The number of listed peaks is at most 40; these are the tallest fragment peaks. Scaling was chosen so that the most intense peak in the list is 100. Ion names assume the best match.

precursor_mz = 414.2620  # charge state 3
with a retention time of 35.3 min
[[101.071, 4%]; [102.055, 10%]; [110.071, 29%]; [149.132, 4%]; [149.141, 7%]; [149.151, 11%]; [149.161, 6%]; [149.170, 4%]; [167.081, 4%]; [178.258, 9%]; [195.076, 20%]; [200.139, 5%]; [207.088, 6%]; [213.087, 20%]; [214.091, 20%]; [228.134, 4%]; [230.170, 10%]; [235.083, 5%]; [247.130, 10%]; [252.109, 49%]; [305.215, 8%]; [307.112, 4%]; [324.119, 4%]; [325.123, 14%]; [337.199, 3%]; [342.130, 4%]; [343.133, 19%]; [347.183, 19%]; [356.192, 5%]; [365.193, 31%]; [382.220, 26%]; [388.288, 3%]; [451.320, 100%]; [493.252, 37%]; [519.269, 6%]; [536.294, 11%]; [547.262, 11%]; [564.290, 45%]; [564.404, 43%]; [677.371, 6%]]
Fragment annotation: [(451.320, "y1"), (252.109, "b2"), (564.290, "b5"), (564.404, "y2"), (493.252, "b4"), (365.193, "b3"), (110.071, "imm(H)"), (347.183, "b3-H2O"), (536.294, "a5"), (547.262, "b5-NH3"), (247.130, "b4++"), (305.215, "intact tag"), (677.371, "b6"), (235.083, "b2-NH3"), (356.192, "int. NIQ"), (200.139, "int. NI-CO"), (228.134, "int. NI"), (101.071, "imm(Q)"), (337.199, "a3")]
Best candidate: HNIQALLK[TMTpro]
Confidence: 99%
Chemical formula: C50[13C]7H98N14[15N]2O14
Precursor error: +1.4 ppm
Protein match: cAMP-dependent protein kinase type I-alpha regulatory subunit (Prkar1a, Q9DBC7)
Position in protein: 25-32
Protein's organism: Mus musculus
Precursor neutral mass: 1239.764 Da
Stretches of unproven order: H1-N2

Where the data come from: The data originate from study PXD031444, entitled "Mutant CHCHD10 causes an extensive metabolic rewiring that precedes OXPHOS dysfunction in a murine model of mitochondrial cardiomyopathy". organism=Mus musculus. Experimental condition: material: heart. The sample was digested using trypsin. Spectra from Orbitrap Fusion Lumos, fragmentation method HCD.